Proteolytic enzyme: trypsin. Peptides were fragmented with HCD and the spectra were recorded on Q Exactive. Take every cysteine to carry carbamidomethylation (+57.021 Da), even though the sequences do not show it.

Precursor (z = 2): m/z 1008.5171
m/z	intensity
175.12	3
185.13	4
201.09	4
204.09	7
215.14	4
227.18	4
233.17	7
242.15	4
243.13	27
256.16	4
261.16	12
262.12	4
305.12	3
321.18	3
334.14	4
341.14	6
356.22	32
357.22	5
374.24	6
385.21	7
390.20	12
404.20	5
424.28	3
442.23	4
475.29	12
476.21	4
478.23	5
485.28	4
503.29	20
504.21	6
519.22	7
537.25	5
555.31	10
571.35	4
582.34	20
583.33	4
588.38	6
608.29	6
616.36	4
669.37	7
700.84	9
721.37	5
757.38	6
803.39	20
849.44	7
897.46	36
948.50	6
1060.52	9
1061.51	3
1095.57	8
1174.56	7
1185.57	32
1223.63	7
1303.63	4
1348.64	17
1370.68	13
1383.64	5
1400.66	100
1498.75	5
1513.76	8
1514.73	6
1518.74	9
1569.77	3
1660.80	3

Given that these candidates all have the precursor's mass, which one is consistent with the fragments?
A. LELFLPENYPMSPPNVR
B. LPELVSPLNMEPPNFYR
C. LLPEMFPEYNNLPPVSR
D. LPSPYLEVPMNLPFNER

A fits best. Matched b and y ions per candidate: 17 for A, 2 for B, 3 for C and 1 for D.

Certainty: very strong, 99%
Identified fragments: 175.12 [y1], 215.14 [a2], 233.17 [LF-CO internal], 243.13 [b2], 261.16 [LF internal], 341.14 [PEN internal], 356.22 [b3], 374.24 [LFL internal], 390.20 [ELF internal], 475.29 [a4], 485.28 [y4], 503.29 [b4], 504.21 [PENY internal], 582.34 [y5], 588.38 [a5], 616.36 [b5], 669.37 [y6], 700.84 [y12^2+], 757.38 [y13^2+], 897.46 [y8], 1060.52 [y9], 1174.56 [y10], 1303.63 [y11], 1383.64 [y12-NH3], 1400.66 [y12], 1513.76 [y13], 1514.73 [b13-NH3], 1660.80 [y14]